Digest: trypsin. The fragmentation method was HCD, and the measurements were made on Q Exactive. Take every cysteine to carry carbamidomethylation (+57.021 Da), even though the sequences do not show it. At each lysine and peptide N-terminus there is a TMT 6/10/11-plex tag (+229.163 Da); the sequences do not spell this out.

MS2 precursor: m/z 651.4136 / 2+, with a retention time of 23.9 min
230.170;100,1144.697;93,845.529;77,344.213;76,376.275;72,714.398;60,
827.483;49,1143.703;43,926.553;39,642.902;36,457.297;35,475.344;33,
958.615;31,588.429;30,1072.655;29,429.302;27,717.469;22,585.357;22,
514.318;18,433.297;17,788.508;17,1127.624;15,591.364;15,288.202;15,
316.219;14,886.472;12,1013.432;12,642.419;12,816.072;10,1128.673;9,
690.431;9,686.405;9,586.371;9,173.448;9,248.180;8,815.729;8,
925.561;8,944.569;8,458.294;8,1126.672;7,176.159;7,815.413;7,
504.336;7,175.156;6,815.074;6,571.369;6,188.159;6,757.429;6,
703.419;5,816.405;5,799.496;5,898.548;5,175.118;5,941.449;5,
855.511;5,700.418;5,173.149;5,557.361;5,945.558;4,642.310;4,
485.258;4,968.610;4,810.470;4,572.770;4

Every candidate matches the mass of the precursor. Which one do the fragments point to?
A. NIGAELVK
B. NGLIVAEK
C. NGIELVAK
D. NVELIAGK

NIGAELVK, labeled A. Matches (b and y ions) = 14 for A, 6 for B, 7 for C and 6 for D.

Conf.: 0.99
Peak annotations:
230.170: tag ion
316.219: a1
344.213: b1
376.275: y1
429.302: a2
457.297: b2
475.344: y2
514.318: b3
557.361: a4
585.357: b4
588.429: y3
642.902: parent-NH3^2+
686.405: a5
714.398: b5
717.469: y4
788.508: y5
827.483: b6
845.529: y6
926.553: b7
958.615: y7